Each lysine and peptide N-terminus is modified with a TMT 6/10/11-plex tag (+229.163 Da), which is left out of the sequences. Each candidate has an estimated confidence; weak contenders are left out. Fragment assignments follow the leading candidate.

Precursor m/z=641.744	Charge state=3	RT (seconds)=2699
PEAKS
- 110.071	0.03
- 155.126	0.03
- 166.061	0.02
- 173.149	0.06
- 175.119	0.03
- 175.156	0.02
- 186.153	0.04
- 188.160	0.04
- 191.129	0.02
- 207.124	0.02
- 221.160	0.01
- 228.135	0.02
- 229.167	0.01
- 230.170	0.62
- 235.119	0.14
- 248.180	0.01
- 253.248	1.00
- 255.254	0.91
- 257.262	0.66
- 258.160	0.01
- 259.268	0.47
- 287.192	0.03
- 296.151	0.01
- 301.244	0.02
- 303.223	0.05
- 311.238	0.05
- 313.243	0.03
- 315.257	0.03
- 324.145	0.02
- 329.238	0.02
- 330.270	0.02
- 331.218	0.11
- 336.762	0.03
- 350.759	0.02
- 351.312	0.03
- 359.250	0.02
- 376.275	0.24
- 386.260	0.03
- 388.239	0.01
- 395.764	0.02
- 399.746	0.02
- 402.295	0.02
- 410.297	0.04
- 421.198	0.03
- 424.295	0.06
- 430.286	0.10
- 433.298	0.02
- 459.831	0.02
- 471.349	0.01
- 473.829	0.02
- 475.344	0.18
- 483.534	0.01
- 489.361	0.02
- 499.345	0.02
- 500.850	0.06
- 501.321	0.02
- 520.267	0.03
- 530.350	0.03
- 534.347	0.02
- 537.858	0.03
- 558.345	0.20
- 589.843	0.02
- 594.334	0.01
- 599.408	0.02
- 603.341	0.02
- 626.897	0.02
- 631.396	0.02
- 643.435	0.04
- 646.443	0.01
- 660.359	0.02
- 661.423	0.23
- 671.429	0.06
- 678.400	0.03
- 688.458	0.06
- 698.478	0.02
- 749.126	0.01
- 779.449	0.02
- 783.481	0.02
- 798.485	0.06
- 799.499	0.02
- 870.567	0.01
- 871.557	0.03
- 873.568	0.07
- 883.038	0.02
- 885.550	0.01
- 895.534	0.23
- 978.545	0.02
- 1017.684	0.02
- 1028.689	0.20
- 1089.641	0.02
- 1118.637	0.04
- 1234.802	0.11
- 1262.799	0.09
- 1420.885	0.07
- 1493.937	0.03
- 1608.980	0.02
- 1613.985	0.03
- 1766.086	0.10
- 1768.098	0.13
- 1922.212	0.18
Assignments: {"376.275": "y1", "475.344": "y2", "661.423": "y3", "798.485": "y4", "399.746": "y4++", "895.534": "y5", "626.897": "y6++", "1493.937": "y8", "331.218": "b1", "430.286": "b2", "558.345": "b3", "671.429": "b4", "1028.689": "b5", "1262.799": "b7", "359.250": "y1-NH3", "303.223": "a1", "402.295": "a2", "530.350": "a3", "643.435": "a4", "1234.802": "a7", "421.198": "int. PHW", "520.267": "int. PHWV", "599.408": "int. QLK", "698.478": "int. VQLK", "110.071": "imm. H", "230.170": "cleaved tag"}
Match: TVQLKPHWVK
How sure: 0.99
PTMs: only the fixed ones | Calculated mass: 1922.2074 Da | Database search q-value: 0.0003 | Residues the ladder does not order: none

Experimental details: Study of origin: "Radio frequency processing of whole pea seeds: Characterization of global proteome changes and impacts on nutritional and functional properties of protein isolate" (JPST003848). Sample source (organism): Lathyrus oleraceus subsp. oleraceus. Sample details: material: seed protein isolate. Proteolysis: trypsin. Analysis was carried out on Q Exactive.